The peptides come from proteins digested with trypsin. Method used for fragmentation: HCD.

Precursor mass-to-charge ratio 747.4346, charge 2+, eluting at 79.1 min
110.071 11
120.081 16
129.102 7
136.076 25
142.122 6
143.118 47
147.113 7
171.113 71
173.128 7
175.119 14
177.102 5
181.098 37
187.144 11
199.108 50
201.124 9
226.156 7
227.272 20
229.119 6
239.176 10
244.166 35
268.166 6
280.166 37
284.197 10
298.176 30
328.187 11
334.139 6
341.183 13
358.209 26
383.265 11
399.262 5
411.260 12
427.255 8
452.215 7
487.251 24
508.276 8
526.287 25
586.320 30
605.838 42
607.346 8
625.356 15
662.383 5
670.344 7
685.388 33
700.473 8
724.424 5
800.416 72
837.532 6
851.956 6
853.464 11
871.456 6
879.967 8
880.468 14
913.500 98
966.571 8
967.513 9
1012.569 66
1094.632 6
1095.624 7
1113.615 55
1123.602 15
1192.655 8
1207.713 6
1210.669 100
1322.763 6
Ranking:
1. GLLPTVLDVVENPK [almost certain, 99%]
Modified residues: none
Neutral mass: 1492.855 Da
Matched peaks:
147.113: y1
244.166: y2
358.209: y3
487.251: y4
586.320: y5
685.388: y6
800.416: y7
913.500: y8
1012.569: y9
1113.615: y10
1210.669: y11
605.838: y11++
662.383: y12++
171.113: b2
284.197: b3
129.102: y1-H2O
226.156: y2-H2O
341.183: y3-NH3
1192.655: y11-H2O
143.118: a2
173.128: int TV-CO
181.098: int PT-H2O
199.108: int PT
201.124: int TV
229.119: int LD
280.166: int PTV-H2O
298.176: int PTV
328.187: int VLD
411.260: int LPTV
427.255: int VLDV
526.287: int PTVLD
625.356: int PTVLDV